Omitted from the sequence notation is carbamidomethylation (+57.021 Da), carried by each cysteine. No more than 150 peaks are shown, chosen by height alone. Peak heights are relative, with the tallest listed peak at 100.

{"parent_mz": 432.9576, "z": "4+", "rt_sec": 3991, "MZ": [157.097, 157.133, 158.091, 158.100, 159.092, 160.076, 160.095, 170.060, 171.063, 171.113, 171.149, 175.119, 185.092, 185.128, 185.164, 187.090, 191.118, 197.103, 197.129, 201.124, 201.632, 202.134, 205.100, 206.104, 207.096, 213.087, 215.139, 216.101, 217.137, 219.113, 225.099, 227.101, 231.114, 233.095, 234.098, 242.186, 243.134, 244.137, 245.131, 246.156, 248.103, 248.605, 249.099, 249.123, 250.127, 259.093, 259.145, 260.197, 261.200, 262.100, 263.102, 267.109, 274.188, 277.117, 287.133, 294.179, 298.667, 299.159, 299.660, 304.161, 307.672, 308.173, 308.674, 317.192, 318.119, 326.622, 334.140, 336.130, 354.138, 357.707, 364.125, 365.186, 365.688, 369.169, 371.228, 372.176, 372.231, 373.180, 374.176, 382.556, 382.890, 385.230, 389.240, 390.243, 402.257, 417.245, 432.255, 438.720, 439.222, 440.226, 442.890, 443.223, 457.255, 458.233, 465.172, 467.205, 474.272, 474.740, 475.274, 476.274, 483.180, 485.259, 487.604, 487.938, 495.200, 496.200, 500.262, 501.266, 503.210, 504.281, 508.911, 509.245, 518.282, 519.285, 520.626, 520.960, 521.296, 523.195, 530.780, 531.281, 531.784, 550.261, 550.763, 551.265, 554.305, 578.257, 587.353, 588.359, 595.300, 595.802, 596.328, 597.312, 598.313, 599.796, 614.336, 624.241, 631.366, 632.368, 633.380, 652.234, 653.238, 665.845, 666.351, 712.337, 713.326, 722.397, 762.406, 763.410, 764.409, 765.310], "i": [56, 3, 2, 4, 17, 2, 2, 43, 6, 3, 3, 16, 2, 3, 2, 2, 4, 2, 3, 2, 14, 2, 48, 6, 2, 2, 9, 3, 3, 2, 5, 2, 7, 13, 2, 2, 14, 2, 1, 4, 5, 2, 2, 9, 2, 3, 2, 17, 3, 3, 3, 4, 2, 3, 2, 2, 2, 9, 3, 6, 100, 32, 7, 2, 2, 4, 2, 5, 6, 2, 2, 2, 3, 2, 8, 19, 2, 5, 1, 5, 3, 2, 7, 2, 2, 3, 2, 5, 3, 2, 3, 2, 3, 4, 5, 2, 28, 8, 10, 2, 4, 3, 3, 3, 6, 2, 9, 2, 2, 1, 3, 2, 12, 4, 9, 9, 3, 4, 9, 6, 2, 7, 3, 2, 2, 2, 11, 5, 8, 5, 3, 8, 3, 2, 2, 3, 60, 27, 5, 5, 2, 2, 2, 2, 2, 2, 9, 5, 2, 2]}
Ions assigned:
* 158.09 = y1-NH3
* 159.09 = immonium W
* 160.10 = immonium W iso1
* 175.12 = y1
* 201.63 = y3^2+
* 202.13 = y3^2+ iso1
* 246.16 = y2
* 259.15 = y4^2+
* 298.67 = y5-H2O^2+
* 299.16 = y5-NH3^2+
* 299.66 = y5-NH3^2+ iso1
* 307.67 = y5^2+
* 308.17 = y5^2+ iso1
* 308.67 = y5^2+ iso2
* 334.14 = internal-AFD
* 336.13 = internal-ESH-H2O
* 354.14 = internal-ESH
* 365.19 = y6^2+
* 385.23 = y3-NH3
* 402.26 = y3
* 438.72 = y7^2+
* 439.22 = y7^2+ iso1
* 440.23 = internal-PDRA
* 442.89 = y11^3+
* 443.22 = y11^3+ iso1
* 483.18 = internal-ESHE
* 500.26 = y4-NH3
* 501.27 = y4-NH3 iso1
* 530.78 = y9^2+
* 531.28 = y9^2+ iso1
* 531.78 = y9^2+ iso2
* 595.30 = y10^2+
* 595.80 = y10^2+ iso1
* 596.33 = y5-H2O
* 597.31 = y5-NH3
* 598.31 = y5-NH3 iso1
* 614.34 = y5
* 712.34 = y6-NH3
Call: WESHEIAFDPDRAR
Chance of being right: 0.99
Other contenders: -
Modified residues: none
Chemical formula: C76H109N23O24
Error: -0.2 ppm
Explained intensity: 31%
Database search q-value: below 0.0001
Species: Ruegeria pomeroyi
Stretches of unproven order: W1-S3, I6-A7

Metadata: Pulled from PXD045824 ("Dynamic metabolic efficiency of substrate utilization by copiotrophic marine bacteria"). Organisms in this study: Alteromonas macleodii and Ruegeria pomeroyi DSS-3. Recorded for this sample: strain: DSS-3; material: cells; medium: glucose + acetate. enzyme=trypsin. Which instrument? Orbitrap Fusion.